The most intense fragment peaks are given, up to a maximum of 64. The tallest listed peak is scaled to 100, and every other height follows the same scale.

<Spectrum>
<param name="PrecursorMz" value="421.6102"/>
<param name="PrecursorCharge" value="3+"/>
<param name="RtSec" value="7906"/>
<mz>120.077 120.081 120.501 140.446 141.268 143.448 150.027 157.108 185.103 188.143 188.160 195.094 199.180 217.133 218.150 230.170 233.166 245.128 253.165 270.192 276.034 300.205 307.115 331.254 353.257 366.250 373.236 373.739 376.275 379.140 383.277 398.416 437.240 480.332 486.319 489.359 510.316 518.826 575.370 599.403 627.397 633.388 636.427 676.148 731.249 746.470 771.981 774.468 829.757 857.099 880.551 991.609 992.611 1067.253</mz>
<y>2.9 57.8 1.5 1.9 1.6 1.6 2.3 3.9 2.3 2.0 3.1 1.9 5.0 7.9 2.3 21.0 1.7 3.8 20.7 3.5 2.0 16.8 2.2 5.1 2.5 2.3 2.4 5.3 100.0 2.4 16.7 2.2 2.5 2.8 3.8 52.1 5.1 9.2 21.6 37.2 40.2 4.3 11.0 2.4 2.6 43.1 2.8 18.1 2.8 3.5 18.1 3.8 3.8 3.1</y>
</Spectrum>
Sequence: IIRPFFLK(+229.16)
Posterior probability: 99%
Other contenders: nothing close
Modified residues: a TMT 6/10/11-plex tag on K8; Mass error: -2.0 ppm; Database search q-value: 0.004; From protein: Receptor expression-enhancing protein 5 (REEP5, Q00765); Precursor neutral mass: 1261.809 Da
Fragment assignments:
m/z 120.081: F immonium
m/z 199.180: a2
m/z 217.133: int. PF-28
m/z 230.170: cleaved tag
m/z 245.128: int. PF
m/z 270.192: int. IR
m/z 366.250: b3-17
m/z 376.275: y1
m/z 383.277: b3
m/z 480.332: b4
m/z 489.359: y2
m/z 510.316: y6-17^2+
m/z 518.826: y6^2+
m/z 575.370: y7^2+
m/z 599.403: a5
m/z 627.397: b5
m/z 636.427: y3
m/z 746.470: a6
m/z 774.468: b6
m/z 880.551: y5

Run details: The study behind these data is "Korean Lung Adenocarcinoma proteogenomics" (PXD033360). Species sampled: Homo sapiens. Recorded for this sample: material: lung tissue; clinical group: never-smoker lung adenocarcinoma without EGFR or ALK alteration; extract: tryptic peptides, high-pH reversed-phase fraction, global proteome; fraction: 12. The proteins were cleaved with trypsin. Peptides were fragmented with HCD and the spectra were recorded on Q Exactive.